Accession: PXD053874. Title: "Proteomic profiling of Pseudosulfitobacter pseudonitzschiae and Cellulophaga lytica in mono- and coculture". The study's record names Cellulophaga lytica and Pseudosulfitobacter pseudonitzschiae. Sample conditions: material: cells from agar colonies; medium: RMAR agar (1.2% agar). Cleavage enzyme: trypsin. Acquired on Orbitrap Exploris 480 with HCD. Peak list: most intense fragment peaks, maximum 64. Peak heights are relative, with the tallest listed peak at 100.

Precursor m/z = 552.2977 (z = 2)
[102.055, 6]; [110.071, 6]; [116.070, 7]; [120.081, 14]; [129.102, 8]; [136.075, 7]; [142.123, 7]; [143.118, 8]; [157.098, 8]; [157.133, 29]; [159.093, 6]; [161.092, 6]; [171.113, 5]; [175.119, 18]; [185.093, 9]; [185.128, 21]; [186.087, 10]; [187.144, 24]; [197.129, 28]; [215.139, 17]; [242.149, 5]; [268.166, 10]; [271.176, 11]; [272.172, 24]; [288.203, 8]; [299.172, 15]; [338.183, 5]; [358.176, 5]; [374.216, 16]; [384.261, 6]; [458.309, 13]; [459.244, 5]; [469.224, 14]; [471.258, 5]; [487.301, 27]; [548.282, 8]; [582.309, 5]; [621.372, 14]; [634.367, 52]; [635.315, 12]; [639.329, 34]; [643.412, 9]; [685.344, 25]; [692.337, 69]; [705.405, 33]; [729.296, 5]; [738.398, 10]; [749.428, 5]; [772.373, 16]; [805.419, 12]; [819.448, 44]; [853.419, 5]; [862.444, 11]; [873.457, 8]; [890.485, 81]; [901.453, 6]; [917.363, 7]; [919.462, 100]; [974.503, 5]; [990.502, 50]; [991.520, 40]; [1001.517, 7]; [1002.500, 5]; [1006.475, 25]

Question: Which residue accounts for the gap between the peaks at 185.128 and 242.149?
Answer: Subtraction gives 57.021, which matches the residue mass of glycine (G) (57.021).

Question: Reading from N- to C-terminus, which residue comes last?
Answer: It is arginine (R).

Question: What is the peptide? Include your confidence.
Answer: IAGGLGSFEPR
Conf.: 99%

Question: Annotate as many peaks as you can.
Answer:
- 102.06: E immonium
- 120.08: F immonium
- 157.13: a2
- 175.12: y1
- 185.13: b2
- 186.09: internal AGG
- 242.15: b3
- 271.18: a4
- 272.17: y2
- 299.17: b4
- 548.28: y4
- 635.32: y5
- 692.34: y6
- 805.42: y7
- 862.44: y8
- 901.45: y9-H2O
- 919.46: y9
- 990.50: y10

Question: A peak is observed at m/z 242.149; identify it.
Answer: m/z 242.149 = b3; the first 3 residues (IAG), charge 1+.

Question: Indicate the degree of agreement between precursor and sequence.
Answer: Theoretical m/z = 552.2958, thus error = +3.4 ppm.

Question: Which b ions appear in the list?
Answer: b2, b3 and b4.

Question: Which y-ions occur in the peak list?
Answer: y1, y2, y4, y5, y6, y7, y8, y9 and y10.